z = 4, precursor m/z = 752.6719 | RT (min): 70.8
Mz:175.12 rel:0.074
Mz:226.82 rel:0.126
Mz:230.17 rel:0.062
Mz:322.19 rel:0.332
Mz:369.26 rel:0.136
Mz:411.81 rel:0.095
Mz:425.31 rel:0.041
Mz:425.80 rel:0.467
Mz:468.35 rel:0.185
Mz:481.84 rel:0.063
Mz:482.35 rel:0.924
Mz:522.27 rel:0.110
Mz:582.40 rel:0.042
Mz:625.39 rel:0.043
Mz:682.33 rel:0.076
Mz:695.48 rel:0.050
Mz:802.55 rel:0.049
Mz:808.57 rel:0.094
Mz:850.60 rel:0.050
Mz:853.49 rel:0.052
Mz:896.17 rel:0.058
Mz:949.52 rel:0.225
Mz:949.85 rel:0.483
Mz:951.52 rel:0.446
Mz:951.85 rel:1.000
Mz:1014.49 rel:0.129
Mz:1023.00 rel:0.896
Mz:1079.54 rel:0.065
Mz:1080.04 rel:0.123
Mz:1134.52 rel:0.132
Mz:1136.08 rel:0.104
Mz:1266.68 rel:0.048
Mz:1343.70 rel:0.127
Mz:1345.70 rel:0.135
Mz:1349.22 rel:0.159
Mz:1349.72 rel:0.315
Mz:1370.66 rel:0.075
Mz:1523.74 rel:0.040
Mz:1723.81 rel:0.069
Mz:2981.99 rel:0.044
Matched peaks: 175.12 (y1) | 322.19 (y2) | 522.27 (y4) | 1134.52 (y10) | 1023.00 (y18^2+) | 682.33 (y18^3+) | 1079.54 (y19^2+) | 1136.08 (y20^2+) | 369.26 (b1^2+) | 850.60 (b2) | 425.80 (b2^2+) | 482.35 (b3^2+) | 625.39 (b11^3+) | 896.17 (b19^3+) | 1370.66 (y12-17) | 1014.49 (y18-17^2+) | 1080.04 (y19^2+ isotope)
Sequence: (+304.21)-K(+304.21)LIPPSQTFPRPAPMSEAEFR
Match confidence: high
Elemental formula: C125[13C]14H221N31[15N]4O36S
Bond coverage: 7 of 20
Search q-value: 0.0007
Observed mass: 3006.658 Da
Order not shown by the fragments: P4-R11, P12-E17, A18-E19

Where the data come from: The protease used was trypsin. Recorded on Orbitrap Fusion Lumos.